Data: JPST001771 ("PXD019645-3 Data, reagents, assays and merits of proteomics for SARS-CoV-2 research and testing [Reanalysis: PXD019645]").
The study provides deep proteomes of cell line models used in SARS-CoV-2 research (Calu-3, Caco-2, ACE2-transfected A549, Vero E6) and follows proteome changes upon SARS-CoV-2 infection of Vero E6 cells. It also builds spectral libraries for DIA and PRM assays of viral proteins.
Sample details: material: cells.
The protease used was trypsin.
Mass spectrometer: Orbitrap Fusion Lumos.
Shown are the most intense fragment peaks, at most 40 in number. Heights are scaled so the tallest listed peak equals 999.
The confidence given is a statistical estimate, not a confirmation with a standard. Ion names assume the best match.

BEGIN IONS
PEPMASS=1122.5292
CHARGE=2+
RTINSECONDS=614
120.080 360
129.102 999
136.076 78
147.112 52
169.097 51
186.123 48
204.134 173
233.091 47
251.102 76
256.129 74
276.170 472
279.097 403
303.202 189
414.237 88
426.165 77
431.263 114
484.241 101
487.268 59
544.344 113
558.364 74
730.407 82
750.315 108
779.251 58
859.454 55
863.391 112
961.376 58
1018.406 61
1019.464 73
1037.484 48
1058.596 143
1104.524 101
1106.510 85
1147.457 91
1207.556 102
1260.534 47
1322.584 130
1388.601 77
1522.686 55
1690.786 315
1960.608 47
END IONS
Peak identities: 147.112 is y(1), 204.134 is y(2), 303.202 is y(3), 431.263 is y(4), 544.344 is y(5), 730.407 is y(7), 859.454 is y(8), 1106.510 is y(10), 1207.556 is y(11), 1322.584 is y(12), 1522.686 is y(14), 1690.786 is y(16), 279.097 is b(2), 426.165 is b(3), 1037.484 is b(9), 129.102 is y(1)-H2O, 186.123 is y(2)-H2O, 414.237 is y(4)-NH3, 251.102 is a(2), 169.097 is PA internal, 256.129 is PAS internal, 276.170 is FK internal, 484.241 is PASID internal, 120.080 is imm F, 136.076 is imm Y
Match: YDFKPASIDTSC[+57.0215]EGELQVGK (secure)
Theoretical neutral mass: 2243.0416 Da; Mass error: +1.0 ppm; Intensity explained: 79%; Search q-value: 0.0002; Order not shown by the fragments: Y1-D2, P5-A6, S7-I8, S11-C12, G14-E15